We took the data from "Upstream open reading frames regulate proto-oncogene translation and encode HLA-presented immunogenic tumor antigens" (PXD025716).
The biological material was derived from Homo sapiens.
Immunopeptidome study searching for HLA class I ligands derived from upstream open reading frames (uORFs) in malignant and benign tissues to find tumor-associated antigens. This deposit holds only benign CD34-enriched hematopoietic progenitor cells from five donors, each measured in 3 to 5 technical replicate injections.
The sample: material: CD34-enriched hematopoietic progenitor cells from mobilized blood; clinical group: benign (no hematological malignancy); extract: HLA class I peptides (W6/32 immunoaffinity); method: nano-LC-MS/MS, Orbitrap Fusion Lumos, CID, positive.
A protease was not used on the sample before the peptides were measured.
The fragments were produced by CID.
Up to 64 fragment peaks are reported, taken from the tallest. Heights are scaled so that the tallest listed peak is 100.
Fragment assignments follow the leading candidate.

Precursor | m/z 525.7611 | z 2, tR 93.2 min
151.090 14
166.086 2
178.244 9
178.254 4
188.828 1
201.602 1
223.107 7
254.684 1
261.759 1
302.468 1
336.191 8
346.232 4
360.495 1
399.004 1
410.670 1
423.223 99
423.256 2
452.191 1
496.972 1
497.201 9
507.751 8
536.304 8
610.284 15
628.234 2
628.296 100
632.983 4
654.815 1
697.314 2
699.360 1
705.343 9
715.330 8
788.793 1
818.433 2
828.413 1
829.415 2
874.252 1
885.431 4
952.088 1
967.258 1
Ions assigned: y(1) +F = 166.086 | y(2) +G = 223.107 | y(3) +L = 336.191 | y(4) +S = 423.223 | y(5) +L = 536.304 | b(5) = 628.296 | b(6) +S = 715.330 | b(7) +L = 828.413 | b(8) +G = 885.431 | b(4)-H2O = 497.201 | b(5)-H2O = 610.284 | b(6)-H2O = 697.314 | b(7) isotope = 829.415
Best candidate: SYTYLSLGF (confidence 99%)
Chemical formula: C51H71N9O15
Share of listed intensity explained: 78%
Backbone bonds with an ion: 5 of 8
Protein match: Ferritin light chain (FTL, P02792)
Protein's organism: Homo sapiens